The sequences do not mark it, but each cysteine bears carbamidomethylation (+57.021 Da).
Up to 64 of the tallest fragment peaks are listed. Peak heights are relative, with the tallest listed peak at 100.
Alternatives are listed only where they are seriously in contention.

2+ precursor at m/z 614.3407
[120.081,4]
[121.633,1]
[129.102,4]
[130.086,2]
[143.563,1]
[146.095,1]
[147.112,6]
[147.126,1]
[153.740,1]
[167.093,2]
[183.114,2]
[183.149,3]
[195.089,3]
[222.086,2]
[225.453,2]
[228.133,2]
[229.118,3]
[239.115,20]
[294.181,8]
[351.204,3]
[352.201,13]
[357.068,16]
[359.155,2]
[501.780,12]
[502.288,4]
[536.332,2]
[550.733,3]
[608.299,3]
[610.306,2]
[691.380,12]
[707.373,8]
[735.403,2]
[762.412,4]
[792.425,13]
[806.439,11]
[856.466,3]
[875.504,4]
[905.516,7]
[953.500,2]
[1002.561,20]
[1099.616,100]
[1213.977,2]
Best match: GAPPLGGGEVVFK
Match probability: 99%
PTMs: none | Molecular formula: C57H90N14O16 | Monoisotopic mass: 1226.6659 Da | Precursor mass error: +0.8 ppm | Backbone bonds with an ion: 7 of 12 | Source protein: RNA 3'-terminal phosphate cyclase-like protein (LOC113501719, A0A7E5WDC7) | Position in protein: 160-172 | Species: Trichoplusia ni | Neutral mass: 1226.667 Da
Fragment ions: 147.112 y1 | 294.181 y2 | 735.403 y7 | 792.425 y8 | 905.516 y9 | 1002.561 y10 | 501.780 y10++ | 1099.616 y11 | 129.102 y1-H2O | 130.086 y1-NH3 | 228.133 internal LGG | 229.118 internal EV | 120.081 imm F

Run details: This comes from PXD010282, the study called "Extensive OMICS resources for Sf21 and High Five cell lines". Species in the dataset: Spodoptera frugiperda and Trichoplusia ni. The sample: strain: High Five; material: cells; extract: tryptic peptides, high pH reversed-phase prefractionated; method: MaxQuant Andromeda peak list, HCD FTMS. Digested with trypsin. The peak lists were processed by MaxQuant, which moves fragments of known charge to their 1+ m/z.